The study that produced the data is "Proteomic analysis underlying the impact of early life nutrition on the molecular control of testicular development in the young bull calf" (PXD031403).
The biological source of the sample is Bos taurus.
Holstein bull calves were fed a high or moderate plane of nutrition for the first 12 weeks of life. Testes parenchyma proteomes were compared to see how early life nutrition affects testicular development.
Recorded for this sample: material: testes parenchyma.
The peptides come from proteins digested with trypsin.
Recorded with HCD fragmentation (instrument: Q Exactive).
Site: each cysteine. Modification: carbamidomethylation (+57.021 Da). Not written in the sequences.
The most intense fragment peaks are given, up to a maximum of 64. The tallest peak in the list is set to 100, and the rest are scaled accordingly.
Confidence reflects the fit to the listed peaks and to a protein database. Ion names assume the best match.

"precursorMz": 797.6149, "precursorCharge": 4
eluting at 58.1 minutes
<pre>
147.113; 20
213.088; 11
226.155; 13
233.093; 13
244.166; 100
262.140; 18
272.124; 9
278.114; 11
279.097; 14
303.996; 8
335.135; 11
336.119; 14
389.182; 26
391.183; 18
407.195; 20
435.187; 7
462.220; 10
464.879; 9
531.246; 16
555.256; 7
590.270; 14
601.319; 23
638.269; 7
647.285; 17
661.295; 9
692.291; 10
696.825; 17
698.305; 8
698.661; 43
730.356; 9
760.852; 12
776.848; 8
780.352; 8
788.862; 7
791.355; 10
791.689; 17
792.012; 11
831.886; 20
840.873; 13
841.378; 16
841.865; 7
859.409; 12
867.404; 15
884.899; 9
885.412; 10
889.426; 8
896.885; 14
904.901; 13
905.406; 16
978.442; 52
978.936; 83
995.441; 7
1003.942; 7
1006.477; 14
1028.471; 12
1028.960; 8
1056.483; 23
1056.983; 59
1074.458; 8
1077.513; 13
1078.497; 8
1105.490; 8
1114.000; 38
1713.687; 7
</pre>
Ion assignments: y1 = 147.113 | y3 = 391.183 | y5 = 601.319 | y6 = 730.356 | y7 = 859.409 | y8 = 1006.477 | y9 = 1077.513 | b5 = 638.269 | b11++ = 590.270 | b12++ = 647.285 | b13++ = 696.825 | b13+++ = 464.879 | b14++ = 760.852 | b15+++ = 531.246 | b16++ = 831.886 | b17++ = 867.404
Proposed sequence: HFSEHPGTSQANVQAAATEM(ox)AFEEPIDEK [0.98]
PTMs: oxidation on M20; Elemental formula: C136H203N37O50S; Theoretical neutral mass: 3186.4200 Da; Backbone bonds with an ion: 15 of 28; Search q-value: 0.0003; Precursor neutral mass: 3186.430 Da; Order not fixed by the main ion series: H1-H5, P6-A11, T18-M20, P25-I26, D27-E28